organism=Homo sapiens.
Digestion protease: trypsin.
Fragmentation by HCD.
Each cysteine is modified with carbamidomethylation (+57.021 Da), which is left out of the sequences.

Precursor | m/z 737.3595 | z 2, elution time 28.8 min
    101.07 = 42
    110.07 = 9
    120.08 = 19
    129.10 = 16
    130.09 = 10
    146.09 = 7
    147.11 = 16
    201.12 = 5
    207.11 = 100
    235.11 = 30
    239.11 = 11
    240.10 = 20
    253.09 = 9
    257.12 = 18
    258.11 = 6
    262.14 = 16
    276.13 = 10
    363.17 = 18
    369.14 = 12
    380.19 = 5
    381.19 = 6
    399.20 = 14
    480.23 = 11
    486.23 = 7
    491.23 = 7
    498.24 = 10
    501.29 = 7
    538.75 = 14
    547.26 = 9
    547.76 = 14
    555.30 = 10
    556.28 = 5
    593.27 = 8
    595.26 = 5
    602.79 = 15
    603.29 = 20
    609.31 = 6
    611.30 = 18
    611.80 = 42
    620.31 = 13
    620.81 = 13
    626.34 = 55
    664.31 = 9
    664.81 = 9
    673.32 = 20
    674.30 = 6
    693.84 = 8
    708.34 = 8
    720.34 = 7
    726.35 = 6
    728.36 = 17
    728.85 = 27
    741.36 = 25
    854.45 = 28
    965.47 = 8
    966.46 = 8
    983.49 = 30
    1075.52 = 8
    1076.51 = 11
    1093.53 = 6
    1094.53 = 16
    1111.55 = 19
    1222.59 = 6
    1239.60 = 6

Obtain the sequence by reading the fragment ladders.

For precursor m/z 737.3595 and charge 2+: neutral mass 1472.704 Da.

From the C-terminus, the y series, with water plus one proton (19.018) as its origin:
y1 147.11: +128.09 = K
y2 262.14: +115.03 = D
y3 399.20: +137.06 = H
y4 555.30: +156.10 = R
y5 626.34: +71.04 = A
y6 741.36: +115.02 = D
y7 854.45: +113.09 = L/I
y8 983.49: +129.04 = E
y9 1111.55: +128.06 = Q
y10 1239.60: +128.05 = Q
Mass difference, last y ion to MH+: 234.11 = tentatively A + Y, or F + S, or H + P, order unknown

The b ladder begins at 1.007 (a proton) and is read from the N-terminus:
b2 235.11: +234.10 = tentatively A + Y, or F + S, or H + P, order unknown
b3 363.17: +128.06 = Q
b4 491.23: +128.06 = Q
b? 1075.52: +584.29 = an open gap
Subtracting water and the last b ion from MH+: 380.18 = an open gap

From these steps alone: {234.10}QQELDARHDK. L is written for L/I.

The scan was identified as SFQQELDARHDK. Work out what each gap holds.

SF accounts for the 234.10 gap (calc. 234.100).
The peptide's calculated mass is 1472.701 Da.

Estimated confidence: firm, 99%
What each peak is: 101.07 imm. Q, 110.07 imm. H, 120.08 imm. F, 129.10 y1-H2O+, 130.09 y1-NH3+, 147.11 y1+, 207.11 a2+, 235.11 b2+, 240.10 int. QE-H2O, 253.09 int. HD, 257.12 int. QQ, 258.11 int. QE, 262.14 y2+, 276.13 int. FQ, 363.17 b3+, 381.19 y3-H2O+, 399.20 y3+, 480.23 int. DARH, 491.23 b4+, 555.30 y4+, 556.28 y9++, 609.31 y5-NH3+, 611.30 y10-H2O++, 611.80 y10-NH3++, 620.31 y10++, 620.81 y10++ isotope, 626.34 y5+, 664.31 b11++, 664.81 b11++ isotope, 693.84 y11++, 728.36 precursor-H2O++, 728.85 precursor-H2O++ isotope, 741.36 y6+, 854.45 y7+, 966.46 y8-NH3+, 983.49 y8+, 1075.52 b9+, 1094.53 y9-NH3+, 1111.55 y9+, 1222.59 y10-NH3+, 1239.60 y10+